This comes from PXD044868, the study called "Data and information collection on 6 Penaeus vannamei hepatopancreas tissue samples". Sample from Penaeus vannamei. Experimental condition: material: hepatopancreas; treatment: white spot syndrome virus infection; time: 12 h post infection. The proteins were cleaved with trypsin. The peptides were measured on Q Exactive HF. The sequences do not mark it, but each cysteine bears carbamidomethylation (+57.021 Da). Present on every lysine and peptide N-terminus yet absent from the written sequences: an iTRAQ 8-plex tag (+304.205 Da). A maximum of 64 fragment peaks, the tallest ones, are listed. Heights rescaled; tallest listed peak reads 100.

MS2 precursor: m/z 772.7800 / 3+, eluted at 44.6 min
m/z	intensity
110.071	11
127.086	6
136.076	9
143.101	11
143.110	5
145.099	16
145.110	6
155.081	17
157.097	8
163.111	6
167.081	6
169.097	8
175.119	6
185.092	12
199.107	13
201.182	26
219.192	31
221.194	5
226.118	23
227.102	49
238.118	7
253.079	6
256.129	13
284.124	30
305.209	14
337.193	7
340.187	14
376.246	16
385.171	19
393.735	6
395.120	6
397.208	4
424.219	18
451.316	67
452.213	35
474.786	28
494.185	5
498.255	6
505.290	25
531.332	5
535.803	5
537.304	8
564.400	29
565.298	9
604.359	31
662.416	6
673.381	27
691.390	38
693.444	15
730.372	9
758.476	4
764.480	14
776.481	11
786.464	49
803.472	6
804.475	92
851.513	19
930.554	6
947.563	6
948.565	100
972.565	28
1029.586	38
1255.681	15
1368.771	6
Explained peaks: 451.316 is y1 +K | 564.400 is y2 +I | 693.444 is y3 +E | 764.480 is y4 +A | 851.513 is y5 +S | 948.565 is y6 +P | 474.786 is y6²⁺ | 531.332 is y7²⁺ +L | 376.246 is b1 +A | 505.290 is b2 +E | 604.359 is b3 +V | 691.390 is b4 +S | 804.475 is b5 +L | 972.565 is b7 +PA | 1029.586 is b8 +G | 1255.681 is b10 +PE | 1368.771 is b11 +L | 930.554 is y6-H2O | 673.381 is b4-H2O | 786.464 is b5-H2O | 776.481 is a5 | 127.086 is GP-CO internal | 155.081 is GP internal | 157.097 is PS-CO internal | 167.081 is PS-H2O internal | 169.097 is PA internal | 185.092 is PS internal | 199.107 is PE-CO internal | 226.118 is PAG internal | 227.102 is PE internal | 238.118 is PSA-H2O internal | 256.129 is PSA internal | 284.124 is GPE internal | 340.187 is PEL internal | 385.171 is PSAE internal | 397.208 is GPEL internal | 452.213 is PAGPE internal | 498.255 is PSAEI internal | 565.298 is PAGPEL internal | 305.209 is cleaved tag
Possible sequences:
#1 AEVSLPAGPELPSAEIK (confidence 0.99)
Modifications: only the fixed ones
Formula: C90[13C]14H174N24[15N]2O32
Share of listed intensity explained: 81%
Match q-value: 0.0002
Precursor neutral mass: 2315.318 Da